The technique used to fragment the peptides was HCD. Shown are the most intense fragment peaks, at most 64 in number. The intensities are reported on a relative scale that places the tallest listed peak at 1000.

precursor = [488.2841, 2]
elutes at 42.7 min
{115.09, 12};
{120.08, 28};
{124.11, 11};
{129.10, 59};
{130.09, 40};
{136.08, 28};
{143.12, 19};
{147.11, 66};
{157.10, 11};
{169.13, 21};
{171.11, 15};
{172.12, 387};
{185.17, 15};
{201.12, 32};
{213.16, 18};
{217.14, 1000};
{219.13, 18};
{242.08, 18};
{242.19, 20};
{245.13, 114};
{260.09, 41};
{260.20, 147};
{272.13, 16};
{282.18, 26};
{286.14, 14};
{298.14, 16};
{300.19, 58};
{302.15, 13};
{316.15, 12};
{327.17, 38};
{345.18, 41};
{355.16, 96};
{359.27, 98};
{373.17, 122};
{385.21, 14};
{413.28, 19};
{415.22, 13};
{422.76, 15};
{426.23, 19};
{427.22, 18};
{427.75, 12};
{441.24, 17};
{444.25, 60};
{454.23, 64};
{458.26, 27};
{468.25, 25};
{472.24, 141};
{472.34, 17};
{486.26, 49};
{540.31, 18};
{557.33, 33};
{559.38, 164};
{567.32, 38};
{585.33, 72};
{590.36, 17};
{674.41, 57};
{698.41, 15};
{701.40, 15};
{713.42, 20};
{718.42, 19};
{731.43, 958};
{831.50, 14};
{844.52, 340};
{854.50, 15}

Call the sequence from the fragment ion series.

The precursor, m/z 488.2841 with charge state 2+, has neutral mass 974.554 Da.

The y ions, taken from the C-terminus, build up from water plus a proton (19.018):
y1 147.11: +128.09 = K
y2 260.20: +113.09 = L/I
y3 359.27: +99.07 = V
y5 559.38: +200.11 = a gap that could be L/I + S, or T + V
y6 674.41: +115.03 = D
y7 731.43: +57.02 = G
y8 844.52: +113.09 = L/I
From the last y ion to the whole peptide (MH+): 131.04 = M

b series, reading in from the N-terminus, initial value a proton (1.007):
b2 245.13: +244.12 = a gap that could be F + P, or L/I + M
b3 302.15: +57.02 = G

Together the steps give MLGD<200.11>VLK, with each open stretch written as its mass. L = Leu or Ile.

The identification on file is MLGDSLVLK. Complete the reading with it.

Gap 200.11 -> SL (200.116)
Its calculated mass is 974.547 Da, and the precursor gives 974.554.

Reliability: 0.99
Assignments: 129.10 -> y1-H2O; 130.09 -> y1-NH3; 143.12 -> int(LG-CO); 147.11 -> y1; 171.11 -> int(LG); 185.17 -> int(LV-CO); 201.12 -> int(SL); 213.16 -> int(LV); 217.14 -> a2; 242.08 -> int(GDS-H2O); 242.19 -> y2-H2O; 245.13 -> b2; 260.09 -> int(GDS); 260.20 -> y2; 282.18 -> int(SLV-H2O); 286.14 -> int(LGD); 298.14 -> int(DSL-H2O); 300.19 -> int(SLV); 302.15 -> b3; 316.15 -> int(DSL); 359.27 -> y3; 373.17 -> int(LGDS); 413.28 -> int(SLVL); 415.22 -> int(DSLV); 422.76 -> y8++; 559.38 -> y5; 674.41 -> y6; 713.42 -> y7-H2O; 731.43 -> y7; 844.52 -> y8